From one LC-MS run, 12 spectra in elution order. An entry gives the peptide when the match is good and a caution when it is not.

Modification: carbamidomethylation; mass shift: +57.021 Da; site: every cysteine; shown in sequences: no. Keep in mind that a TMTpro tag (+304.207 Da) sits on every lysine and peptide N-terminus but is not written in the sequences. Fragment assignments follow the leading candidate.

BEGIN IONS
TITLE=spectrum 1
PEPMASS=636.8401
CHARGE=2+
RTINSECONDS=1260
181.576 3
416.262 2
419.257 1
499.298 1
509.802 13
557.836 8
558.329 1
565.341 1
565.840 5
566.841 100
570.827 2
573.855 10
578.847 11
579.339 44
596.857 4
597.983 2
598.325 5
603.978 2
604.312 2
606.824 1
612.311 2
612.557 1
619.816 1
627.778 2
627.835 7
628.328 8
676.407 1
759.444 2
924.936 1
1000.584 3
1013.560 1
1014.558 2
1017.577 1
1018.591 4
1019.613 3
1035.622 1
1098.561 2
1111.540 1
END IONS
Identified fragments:
mz,ion
416.262,y3
419.257,b1
499.298,y4-98
627.835,p-18(2+)
628.328,p-17(2+)
676.407,b3
759.444,b4-98
1000.584,b6-98
1098.561,b6
Ranked matches:
* NTRT[+79.9663]IQR - 0.90
Chemical formula: C43[13C]7H91N16[15N]2O18P
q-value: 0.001

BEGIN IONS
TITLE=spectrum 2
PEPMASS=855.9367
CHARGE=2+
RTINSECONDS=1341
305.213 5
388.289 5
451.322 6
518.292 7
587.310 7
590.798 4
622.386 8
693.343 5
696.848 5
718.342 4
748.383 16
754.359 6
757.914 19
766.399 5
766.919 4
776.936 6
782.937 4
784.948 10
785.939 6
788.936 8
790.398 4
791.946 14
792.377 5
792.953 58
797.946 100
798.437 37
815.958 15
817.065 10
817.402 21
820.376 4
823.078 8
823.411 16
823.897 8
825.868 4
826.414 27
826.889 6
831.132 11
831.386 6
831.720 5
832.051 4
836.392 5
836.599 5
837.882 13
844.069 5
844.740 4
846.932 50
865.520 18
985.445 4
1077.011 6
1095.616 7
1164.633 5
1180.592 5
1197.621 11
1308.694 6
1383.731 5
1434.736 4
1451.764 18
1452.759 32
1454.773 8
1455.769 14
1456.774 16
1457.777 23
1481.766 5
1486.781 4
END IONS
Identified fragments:
mz,ion
305.213,tag ion
451.322,y1
518.292,b3-98
622.386,y3
748.383,b5-98
846.932,p-18(2+)
865.520,y5
1095.616,y7
1164.633,y8-98
Ranked matches:
* SGS[+79.9663]TESRGNK - 0.75
* S[+79.9663]GSTESRGNK - 0.20

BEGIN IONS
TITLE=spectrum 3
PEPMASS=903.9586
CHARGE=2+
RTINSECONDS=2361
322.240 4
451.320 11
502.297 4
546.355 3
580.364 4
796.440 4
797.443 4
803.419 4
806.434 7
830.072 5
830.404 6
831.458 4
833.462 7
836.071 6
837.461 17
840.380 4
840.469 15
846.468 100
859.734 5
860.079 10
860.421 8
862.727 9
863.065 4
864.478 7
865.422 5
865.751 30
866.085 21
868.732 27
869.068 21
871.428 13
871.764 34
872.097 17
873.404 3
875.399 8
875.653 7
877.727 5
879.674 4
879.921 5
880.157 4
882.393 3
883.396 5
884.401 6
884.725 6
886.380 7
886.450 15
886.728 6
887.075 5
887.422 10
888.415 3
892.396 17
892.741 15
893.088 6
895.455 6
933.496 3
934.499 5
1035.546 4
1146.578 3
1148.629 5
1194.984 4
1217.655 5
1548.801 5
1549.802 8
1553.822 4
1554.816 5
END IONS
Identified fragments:
mz,ion
451.320,y1
580.364,y2
796.440,y4
895.455,p-17(2+)
933.496,y5
1217.655,y8-17
Ranked matches:
* TS[+79.9663]SLTHSEEK - 0.35
* TSS[+79.9663]LTHSEEK - 0.30
* T[+79.9663]SSLTHSEEK - 0.15
* TSSLT[+79.9663]HSEEK - 0.10

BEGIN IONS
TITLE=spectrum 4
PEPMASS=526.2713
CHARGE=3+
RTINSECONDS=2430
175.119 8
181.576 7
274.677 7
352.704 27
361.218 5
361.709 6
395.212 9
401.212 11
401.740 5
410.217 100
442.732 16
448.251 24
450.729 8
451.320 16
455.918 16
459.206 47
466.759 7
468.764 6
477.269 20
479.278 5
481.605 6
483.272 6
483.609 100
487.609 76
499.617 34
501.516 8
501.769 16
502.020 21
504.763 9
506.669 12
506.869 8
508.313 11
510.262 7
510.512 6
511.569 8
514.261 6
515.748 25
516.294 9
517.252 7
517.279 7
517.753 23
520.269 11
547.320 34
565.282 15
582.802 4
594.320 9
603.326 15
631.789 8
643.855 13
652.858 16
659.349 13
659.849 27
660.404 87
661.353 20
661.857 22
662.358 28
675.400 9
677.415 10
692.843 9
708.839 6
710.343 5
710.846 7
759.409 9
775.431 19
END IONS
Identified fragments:
mz,ion
175.119,y1
274.677,b2(2+)
352.704,b4-98(2+)
361.218,y3
410.217,b5-98(2+)
448.251,y4
459.206,b5(2+)
466.759,b6-98(2+)
515.748,b6(2+)
516.294,b7-98(2+)
520.269,p-18(3+)
547.320,y5
565.282,b7(2+)
603.326,b9-98(2+)
652.858,b10-98(2+)
660.404,y6
692.843,b10-18(2+)
775.431,y7
Ranked matches:
* SRSS[+79.9663]DIVSSVR - 0.65
* SRS[+79.9663]SDIVSSVR - 0.25
* S[+79.9663]RSSDIVSSVR - 0.10

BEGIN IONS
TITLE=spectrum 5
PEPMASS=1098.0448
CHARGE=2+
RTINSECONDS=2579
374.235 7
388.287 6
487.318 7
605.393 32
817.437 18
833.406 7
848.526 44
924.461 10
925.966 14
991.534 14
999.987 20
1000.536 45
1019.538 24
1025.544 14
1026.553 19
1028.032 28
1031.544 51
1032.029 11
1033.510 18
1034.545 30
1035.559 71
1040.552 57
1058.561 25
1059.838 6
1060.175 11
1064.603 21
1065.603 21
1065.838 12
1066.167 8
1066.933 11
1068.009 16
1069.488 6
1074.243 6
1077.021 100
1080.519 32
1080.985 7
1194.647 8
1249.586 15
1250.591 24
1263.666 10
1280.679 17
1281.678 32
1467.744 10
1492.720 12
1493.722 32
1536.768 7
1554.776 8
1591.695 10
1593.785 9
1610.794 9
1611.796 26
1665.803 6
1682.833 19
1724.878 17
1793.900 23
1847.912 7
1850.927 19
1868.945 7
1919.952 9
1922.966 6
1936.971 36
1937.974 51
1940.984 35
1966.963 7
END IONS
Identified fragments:
mz,ion
487.318,b2-98
605.393,y3
817.437,b6-98
848.526,y5
1033.510,b8-98
1064.603,y7
1065.603,y7+i
1249.586,b10-98
1280.679,y9
1492.720,b12-98
1610.794,y13
Ranked matches:
* S[+79.9663]LGSGESESESRPGK - 0.90
Chemical formula: C75[13C]14H150N21[15N]4O36P
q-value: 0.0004

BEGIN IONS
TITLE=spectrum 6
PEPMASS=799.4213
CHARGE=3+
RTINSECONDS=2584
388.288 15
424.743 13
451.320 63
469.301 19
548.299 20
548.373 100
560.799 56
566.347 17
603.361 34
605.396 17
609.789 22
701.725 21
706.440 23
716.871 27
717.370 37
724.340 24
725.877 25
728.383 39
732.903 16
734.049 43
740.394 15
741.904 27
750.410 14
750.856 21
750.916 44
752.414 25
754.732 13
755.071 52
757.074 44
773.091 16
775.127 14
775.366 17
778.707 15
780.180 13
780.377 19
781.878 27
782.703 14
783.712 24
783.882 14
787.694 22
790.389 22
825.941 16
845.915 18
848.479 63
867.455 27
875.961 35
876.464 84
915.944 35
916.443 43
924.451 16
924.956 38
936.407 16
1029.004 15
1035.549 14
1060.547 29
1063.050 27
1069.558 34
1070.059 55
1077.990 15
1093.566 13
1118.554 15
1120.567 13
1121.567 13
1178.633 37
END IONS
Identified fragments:
mz,ion
451.320,y1
469.301,b3(2+)
548.373,y2
603.361,b7-98(2+)
706.440,y4
716.871,b8(2+)
717.370,b8(2+)+i
845.915,b10(2+)
875.961,b12-98(2+)
915.944,b12-18(2+)
916.443,b12-18(2+)+i
924.956,b12(2+)
1093.566,y7
Ranked matches:
* KAEGAGT[+79.9663]EEEGTPK - 0.90
Chemical formula: C81[13C]21H170N19[15N]6O37P
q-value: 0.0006

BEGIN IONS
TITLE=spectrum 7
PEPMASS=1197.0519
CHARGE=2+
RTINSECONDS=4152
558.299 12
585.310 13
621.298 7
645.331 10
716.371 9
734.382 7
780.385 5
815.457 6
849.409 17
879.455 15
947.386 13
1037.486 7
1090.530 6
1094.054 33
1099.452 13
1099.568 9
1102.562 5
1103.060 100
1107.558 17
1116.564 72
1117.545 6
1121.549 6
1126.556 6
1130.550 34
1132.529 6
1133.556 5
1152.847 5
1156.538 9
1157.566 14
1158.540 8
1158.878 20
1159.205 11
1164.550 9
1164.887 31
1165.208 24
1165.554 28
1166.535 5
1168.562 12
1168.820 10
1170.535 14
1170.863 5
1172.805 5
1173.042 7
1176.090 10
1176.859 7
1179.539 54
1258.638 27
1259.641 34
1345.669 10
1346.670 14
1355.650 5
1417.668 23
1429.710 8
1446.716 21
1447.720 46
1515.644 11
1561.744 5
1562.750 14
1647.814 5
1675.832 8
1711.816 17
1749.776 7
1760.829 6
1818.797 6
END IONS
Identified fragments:
mz,ion
558.299,y5
621.298,b3-98
645.331,y6
716.371,y7
734.382,b4-98
849.409,b5-98
947.386,b5
1037.486,b7-98
1258.638,y13
1259.641,y13+i
1345.669,y14
1346.670,y14+i
1446.716,y15
1561.744,y16
Ranked matches:
* SCS[+79.9663]IDTSPGTSSLASPASQR - 0.45
* S[+79.9663]CSIDTSPGTSSLASPASQR - 0.45

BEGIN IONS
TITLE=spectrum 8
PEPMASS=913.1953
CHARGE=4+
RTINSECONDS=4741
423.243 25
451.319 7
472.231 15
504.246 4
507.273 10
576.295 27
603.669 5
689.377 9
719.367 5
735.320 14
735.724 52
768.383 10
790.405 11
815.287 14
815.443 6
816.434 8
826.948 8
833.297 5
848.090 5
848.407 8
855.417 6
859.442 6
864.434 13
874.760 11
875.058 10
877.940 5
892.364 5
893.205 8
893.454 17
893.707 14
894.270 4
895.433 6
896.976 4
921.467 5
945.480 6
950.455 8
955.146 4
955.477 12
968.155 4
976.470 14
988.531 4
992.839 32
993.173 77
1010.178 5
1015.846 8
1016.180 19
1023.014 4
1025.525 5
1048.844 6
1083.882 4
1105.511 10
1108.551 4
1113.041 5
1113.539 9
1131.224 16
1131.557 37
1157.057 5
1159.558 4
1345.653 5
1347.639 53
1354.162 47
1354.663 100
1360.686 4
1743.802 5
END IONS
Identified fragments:
mz,ion
423.243,b5-98(2+)
472.231,b5(2+)
507.273,b2
576.295,b3-98
689.377,b4-98
719.367,y6
768.383,b18(3+)
790.405,y7
826.948,b13-98(2+)
945.480,b14-17(2+)
950.455,y17(2+)
955.146,y26(3+)
955.477,y26(3+)+i
976.470,y9
992.839,y27(3+)
993.173,y27(3+)+i
1105.511,y10
1113.041,y20(2+)
1113.539,y20(2+)+i
1345.653,y25-17(2+)
1347.639,y12
1354.162,y25(2+)
1354.663,y25(2+)+i
1743.802,y16
Ranked matches:
* SDS[+79.9663]LRPALNSPVERPSPDLEEGEASVQTER - 0.85
Chemical formula: C143[13C]7H247N42[15N]2O59P
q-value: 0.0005

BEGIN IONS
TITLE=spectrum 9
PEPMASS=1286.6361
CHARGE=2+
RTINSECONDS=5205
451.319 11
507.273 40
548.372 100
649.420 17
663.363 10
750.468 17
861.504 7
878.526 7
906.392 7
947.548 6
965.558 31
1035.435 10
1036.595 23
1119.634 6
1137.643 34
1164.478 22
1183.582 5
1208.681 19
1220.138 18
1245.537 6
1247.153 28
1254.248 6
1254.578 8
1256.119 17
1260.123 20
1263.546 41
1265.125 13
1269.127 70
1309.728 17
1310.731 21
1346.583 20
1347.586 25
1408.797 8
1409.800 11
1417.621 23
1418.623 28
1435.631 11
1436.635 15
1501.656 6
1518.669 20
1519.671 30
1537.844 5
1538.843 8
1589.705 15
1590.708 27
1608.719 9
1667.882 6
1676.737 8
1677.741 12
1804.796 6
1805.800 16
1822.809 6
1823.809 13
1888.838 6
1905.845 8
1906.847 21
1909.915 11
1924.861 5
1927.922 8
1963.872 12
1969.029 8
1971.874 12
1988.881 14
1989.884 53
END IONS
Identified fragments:
mz,ion
451.319,y1
507.273,b2
548.372,y2
649.420,y3
663.363,b4
750.468,y4
861.504,y5-17
878.526,y5
906.392,b5
947.548,y6-18
965.558,y6
1035.435,b6
1036.595,y7
1119.634,y8-18
1137.643,y8
1164.478,b7
1208.681,y9
1245.537,b8-18
1263.546,b8
1309.728,y10
1310.731,y10+i
1346.583,b9-18
1347.586,b9-18+i
1408.797,y11
1409.800,y11+i
1417.621,b10-18
1418.623,b10-18+i
1435.631,b10
1436.635,b10+i
1518.669,b11-18
1519.671,b11-18+i
1537.844,y12
1538.843,y12+i
1589.705,b12-18
1590.708,b12-18+i
1676.737,b13-18
1677.741,b13-18+i
1804.796,b14-18
1822.809,b14
1905.845,b15-18
1909.915,y14
Ranked matches:
* SDGVY[+79.9663]EEVTATASQTTPK - 0.99
Chemical formula: C95[13C]14H177N22[15N]4O42P
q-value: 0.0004

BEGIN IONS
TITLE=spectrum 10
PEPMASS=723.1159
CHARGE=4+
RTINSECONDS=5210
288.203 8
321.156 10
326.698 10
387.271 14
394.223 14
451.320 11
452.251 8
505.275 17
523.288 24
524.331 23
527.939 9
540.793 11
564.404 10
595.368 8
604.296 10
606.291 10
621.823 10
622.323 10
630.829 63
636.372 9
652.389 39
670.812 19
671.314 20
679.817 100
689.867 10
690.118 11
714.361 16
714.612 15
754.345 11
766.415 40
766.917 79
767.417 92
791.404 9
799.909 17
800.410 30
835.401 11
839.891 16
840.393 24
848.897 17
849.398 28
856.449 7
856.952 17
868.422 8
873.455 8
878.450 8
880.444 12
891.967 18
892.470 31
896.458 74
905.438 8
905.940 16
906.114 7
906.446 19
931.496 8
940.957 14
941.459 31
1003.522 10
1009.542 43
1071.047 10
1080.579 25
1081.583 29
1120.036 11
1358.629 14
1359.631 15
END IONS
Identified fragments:
mz,ion
288.203,y2
326.698,y6(2+)
387.271,y3
394.223,b4-98(2+)
452.251,internal PPSGL
505.275,y9(2+)
523.288,internal PPSGLA
524.331,y4
540.793,y10(2+)
595.368,y5
606.291,b8-18(2+)
630.829,b9-98(2+)
652.389,y6
670.812,b9-18(2+)
671.314,b9-18(2+)+i
679.817,b9(2+)
766.415,y15(2+)
767.417,y7
799.909,b13-98(2+)
800.410,b13-98(2+)+i
839.891,b13-18(2+)
840.393,b13-18(2+)+i
848.897,b13(2+)
849.398,b13(2+)+i
856.449,b14-98(2+)
878.450,y8-18
891.967,b15-98(2+)
892.470,b15-98(2+)+i
896.458,y8
905.438,b14(2+)
905.940,b14(2+)+i
906.446,b14(2+)+2i
931.496,b6-98
940.957,b15(2+)
941.459,b15(2+)+i
1009.542,y9
1080.579,y10
1081.583,y10+i
1358.629,b9
1359.631,b9+i
Ranked matches:
* RQES[+79.9663]GSSLEPPSGLALEDGAHVLR - 0.80
* RQESGS[+79.9663]SLEPPSGLALEDGAHVLR - 0.10
* RQESGSS[+79.9663]LEPPSGLALEDGAHVLR - 0.10

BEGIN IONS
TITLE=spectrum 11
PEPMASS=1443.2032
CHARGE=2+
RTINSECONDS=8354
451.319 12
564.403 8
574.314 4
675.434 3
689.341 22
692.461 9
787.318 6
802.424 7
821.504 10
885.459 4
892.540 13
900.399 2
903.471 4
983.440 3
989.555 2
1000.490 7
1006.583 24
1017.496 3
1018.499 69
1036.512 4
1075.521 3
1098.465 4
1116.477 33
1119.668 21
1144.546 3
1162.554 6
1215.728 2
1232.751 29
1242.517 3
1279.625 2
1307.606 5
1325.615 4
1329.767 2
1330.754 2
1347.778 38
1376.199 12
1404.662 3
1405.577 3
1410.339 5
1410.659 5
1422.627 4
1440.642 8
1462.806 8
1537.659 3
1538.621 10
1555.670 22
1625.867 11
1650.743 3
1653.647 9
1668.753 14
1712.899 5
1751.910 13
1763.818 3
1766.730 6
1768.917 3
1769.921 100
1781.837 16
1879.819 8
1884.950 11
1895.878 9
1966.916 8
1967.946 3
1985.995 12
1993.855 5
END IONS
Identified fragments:
mz,ion
451.319,y1
564.403,y2
574.314,b3-98
675.434,y3-17
689.341,b4-98
692.461,y3
787.318,b4
802.424,b5-98
821.504,y4
885.459,y13(2+)
892.540,y5
900.399,b5
903.471,b6-98
983.440,b6-18
989.555,y6-17
1006.583,y6
1018.499,b7-98
1075.521,b8-98
1098.465,b7-18
1116.477,b7
1119.668,y7
1162.554,b9-98
1215.728,y8-17
1232.751,y8
1242.517,b9-18
1325.615,b10-98
1329.767,y9-18
1330.754,y9-17
1347.778,y9
1405.577,b10-18
1440.642,b11-98
1462.806,y10
1538.621,b11
1555.670,b12-98
1625.867,y11
1653.647,b12
1668.753,b13-98
1712.899,y12
1751.910,y13-18
1766.730,b13
1769.921,y13
1781.837,b14-98
1879.819,b14
1884.950,y14
1895.878,b15-98
1966.916,b16-98
1985.995,y15
1993.855,b15
Ranked matches:
* S[+79.9663]AEDLTDGSYDDILNAEQLK - 0.99
Chemical formula: C108[13C]14H196N25[15N]4O48P
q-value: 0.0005

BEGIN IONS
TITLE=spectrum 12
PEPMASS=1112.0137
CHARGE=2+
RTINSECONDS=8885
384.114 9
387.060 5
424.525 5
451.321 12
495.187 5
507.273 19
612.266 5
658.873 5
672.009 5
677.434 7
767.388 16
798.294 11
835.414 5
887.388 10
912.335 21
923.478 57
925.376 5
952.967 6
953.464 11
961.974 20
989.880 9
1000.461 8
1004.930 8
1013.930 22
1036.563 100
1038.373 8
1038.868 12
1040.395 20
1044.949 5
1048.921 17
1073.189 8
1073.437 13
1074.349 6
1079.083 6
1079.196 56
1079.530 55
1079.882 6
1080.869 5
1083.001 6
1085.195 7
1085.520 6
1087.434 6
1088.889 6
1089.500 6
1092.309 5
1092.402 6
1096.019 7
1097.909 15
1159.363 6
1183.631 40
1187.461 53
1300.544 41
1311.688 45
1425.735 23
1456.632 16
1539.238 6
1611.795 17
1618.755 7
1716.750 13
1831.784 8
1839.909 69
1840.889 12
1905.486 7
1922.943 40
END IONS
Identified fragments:
mz,ion
384.114,y3
507.273,b2
767.388,b4
798.294,y7
912.335,y8
923.478,b6
1036.563,b7
1040.395,y9
1183.631,b8
1187.461,y10
1300.544,y11
1311.688,b9
1425.735,b10
1456.632,y13
1611.795,b12
1716.750,y15
1831.784,y16
1839.909,b14
1922.943,b15-98
Ranked matches:
* SDPYGVIFQNGEDLT[+79.9663]PS - 0.95
Chemical formula: C89[13C]7H145N20[15N]2O36P
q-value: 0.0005

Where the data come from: Organism of origin: Mus musculus. Experimental condition: material: bone marrow-derived macrophages. Peptides were generated by digestion with trypsin. Tandem mass spectra were obtained on Orbitrap Eclipse by means of CID fragmentation.